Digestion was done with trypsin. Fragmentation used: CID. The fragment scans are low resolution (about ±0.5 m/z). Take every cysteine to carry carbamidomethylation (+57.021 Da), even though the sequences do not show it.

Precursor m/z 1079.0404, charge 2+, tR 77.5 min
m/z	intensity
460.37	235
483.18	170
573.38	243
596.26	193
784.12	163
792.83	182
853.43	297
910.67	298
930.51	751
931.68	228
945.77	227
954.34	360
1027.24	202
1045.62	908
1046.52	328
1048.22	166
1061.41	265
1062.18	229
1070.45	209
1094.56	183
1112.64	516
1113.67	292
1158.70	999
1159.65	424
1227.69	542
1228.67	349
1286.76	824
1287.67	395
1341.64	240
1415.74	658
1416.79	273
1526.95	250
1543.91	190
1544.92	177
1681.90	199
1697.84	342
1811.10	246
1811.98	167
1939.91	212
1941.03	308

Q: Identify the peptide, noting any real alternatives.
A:
1) SYSYLQEKLDNNEIIEAK - 0.99

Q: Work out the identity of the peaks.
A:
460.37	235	y4
483.18	170	b4-H2O
573.38	243	y5
596.26	193	b5-H2O
784.12	163	b13-H2O++
792.83	182	unknown
853.43	297	b7-H2O
910.67	298	y15++
930.51	751	y8
931.68	228	y8 13C
945.77	227	unknown
954.34	360	y16++
1027.24	202	unknown
1045.62	908	y9
1046.52	328	y9 13C
1048.22	166	unknown
1061.41	265	unknown
1062.18	229	unknown
1070.45	209	unknown
1094.56	183	b9-H2O
1112.64	516	b9
1113.67	292	b9 13C
1158.70	999	y10
1159.65	424	y10 13C
1227.69	542	b10
1228.67	349	b10 13C
1286.76	824	y11
1287.67	395	y11 13C
1341.64	240	b11
1415.74	658	y12
1416.79	273	y12 13C
1526.95	250	unknown
1543.91	190	y13
1544.92	177	y13 13C
1681.90	199	unknown
1697.84	342	b14
1811.10	246	b15
1811.98	167	b15 13C
1939.91	212	b16
1941.03	308	b16 13C

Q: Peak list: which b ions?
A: b9, b10, b11, b14, b15 and b16.

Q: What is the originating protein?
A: Small ribosomal subunit protein bS1 (rpsA, Q99U14), residues 97 to 114.

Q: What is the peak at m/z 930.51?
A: At m/z 930.51: y8, corresponding to the last 8 residues (NNEIIEAK), charge 1+.